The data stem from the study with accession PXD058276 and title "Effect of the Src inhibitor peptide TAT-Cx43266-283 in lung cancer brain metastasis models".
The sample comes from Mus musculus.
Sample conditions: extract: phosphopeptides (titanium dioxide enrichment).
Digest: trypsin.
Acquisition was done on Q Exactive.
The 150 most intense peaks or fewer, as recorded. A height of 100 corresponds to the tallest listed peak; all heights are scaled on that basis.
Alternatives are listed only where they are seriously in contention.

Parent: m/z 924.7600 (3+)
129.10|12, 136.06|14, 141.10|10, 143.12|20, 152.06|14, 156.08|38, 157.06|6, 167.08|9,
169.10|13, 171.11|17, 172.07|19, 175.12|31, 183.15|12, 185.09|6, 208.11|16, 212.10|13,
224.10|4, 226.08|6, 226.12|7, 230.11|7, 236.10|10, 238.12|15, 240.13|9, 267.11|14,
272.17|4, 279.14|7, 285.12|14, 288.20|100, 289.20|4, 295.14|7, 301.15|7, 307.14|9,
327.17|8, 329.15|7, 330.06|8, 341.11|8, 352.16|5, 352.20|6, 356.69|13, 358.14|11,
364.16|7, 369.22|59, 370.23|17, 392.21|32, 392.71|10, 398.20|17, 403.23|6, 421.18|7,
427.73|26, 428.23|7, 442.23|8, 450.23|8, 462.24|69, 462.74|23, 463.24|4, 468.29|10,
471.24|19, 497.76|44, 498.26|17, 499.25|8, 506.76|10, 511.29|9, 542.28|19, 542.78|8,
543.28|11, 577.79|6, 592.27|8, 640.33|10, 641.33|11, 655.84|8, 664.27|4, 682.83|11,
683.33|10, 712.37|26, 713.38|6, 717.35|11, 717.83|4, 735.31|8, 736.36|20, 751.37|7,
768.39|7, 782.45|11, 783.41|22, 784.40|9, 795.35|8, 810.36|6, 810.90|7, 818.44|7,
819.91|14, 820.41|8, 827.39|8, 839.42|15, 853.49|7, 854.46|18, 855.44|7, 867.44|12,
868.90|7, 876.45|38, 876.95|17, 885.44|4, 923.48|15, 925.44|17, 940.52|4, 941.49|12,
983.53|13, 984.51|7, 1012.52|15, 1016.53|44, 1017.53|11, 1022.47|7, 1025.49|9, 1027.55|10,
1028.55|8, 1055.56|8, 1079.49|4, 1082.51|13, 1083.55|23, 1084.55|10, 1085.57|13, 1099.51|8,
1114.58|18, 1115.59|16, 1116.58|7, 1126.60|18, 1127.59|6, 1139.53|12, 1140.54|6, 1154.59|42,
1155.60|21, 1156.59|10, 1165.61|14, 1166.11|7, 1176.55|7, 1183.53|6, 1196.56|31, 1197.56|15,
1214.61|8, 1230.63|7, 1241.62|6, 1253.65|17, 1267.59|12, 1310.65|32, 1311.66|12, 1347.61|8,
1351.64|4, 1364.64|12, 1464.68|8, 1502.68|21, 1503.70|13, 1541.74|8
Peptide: RPAASSAAAASAAASS(ph)PAGGGGEAQELLEH (confidence 0.85); RPAASSAAAASAAAS(ph)SPAGGGGEAQELLEH (confidence 0.10)
Molecular formula: C110H179N36O46P
Mass error: +2.5 ppm
Share of listed intensity explained: 48%
Backbone bonds with an ion: 22 of 29
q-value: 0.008
From protein: Transcription intermediary factor 1-beta (Trim28, Q62318)
Neutral mass: 2771.258 Da
Termini: one end was not made by the enzyme
Ions assigned under the best match: 462.24 b11-H2O^2+, 497.76 b12-H2O^2+, 1154.59 b14, 156.08 y1, 392.21 b9^2+, 1310.65 b16-H3PO4, 1196.56 y12, 427.73 b10^2+, 712.37 b8, 462.74 b11-H2O^2+ 13C, 1083.55 b13, 783.41 b9, 1155.60 b14 13C, 542.28 b13^2+, 172.07 internal-GGG, 471.24 b11^2+, 854.46 b10, 1126.60 a14, 498.26 b12-H2O^2+ 13C, 398.20 y3, 1197.56 y12 13C, 839.42 y7, 1012.52 b12, 267.11 y2-H2O, 285.12 y2, 169.10 internal-PA, 356.69 b8^2+, 1082.51 y10, 212.10 internal-AAS-H2O, 1267.59 y13, 1311.66 b16-H3PO4 13C, 1139.53 y11, 1364.64 y14, 941.49 b11, 682.83 y14^2+, 641.33 b7, 392.71 b9^2+ 13C, 640.33 y5, 1156.59 b14 13C2, 683.33 y14^2+ 13C, 506.76 b12^2+, 1084.55 b13 13C, 141.10 internal-PA-CO, 511.29 y4, 1025.49 y9, 240.13 internal-PAA, 1055.56 a13, 1347.61 y14-NH3, 327.17 internal-PAAS, 442.23 internal-AQEL, 542.78 b13^2+ 13C, 226.12 internal-PAG, 329.15 internal-EAQ, 751.37 y6-NH3, 768.39 y6, 428.23 b10^2+ 13C, 230.11 internal-AAS, 301.15 internal-SAAA, 1241.62 b15, 1127.59 a14 13C, 1140.54 y11 13C, 577.79 b14^2+, 713.38 b8 13C, 463.24 b11-H2O^2+ 13C2